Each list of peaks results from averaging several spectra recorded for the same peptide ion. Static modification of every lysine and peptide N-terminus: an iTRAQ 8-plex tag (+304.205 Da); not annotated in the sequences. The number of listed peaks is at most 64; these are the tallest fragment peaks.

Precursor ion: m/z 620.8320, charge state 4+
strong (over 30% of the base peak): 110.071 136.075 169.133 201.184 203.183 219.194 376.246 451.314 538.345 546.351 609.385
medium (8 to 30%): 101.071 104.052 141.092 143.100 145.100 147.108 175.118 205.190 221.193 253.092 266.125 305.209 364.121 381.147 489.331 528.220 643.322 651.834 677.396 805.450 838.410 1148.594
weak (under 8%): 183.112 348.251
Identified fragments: {"y1": 451.314, "y2": 538.345, "y3": 609.385, "b1": 376.246, "b2": 489.331, "b3": 546.351, "b4": 677.396, "b5": 805.450, "b8": 1148.594, "b9 2+": 643.322, "b12 2+": 838.410, "a1": 348.251, "internal-DH": 253.092, "internal-HQ": 266.125, "internal-DHQ": 381.147, "internal-DHQF": 528.220, "imm Q": 101.071, "imm M": 104.052, "imm H": 110.071, "intact tag": 305.209}
Assignment: AIGMQVEDHQFDPVASK - 99%
Modifications: only the fixed ones; Matched intensity: 60%; Backbone bonds with an ion: 11 of 16; Protein match: Glutathione S-transferase F2 (GSTF2, P46422); Protein positions: 101-117

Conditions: Material from Arabidopsis thaliana was analysed. Which fragmentation method? HCD.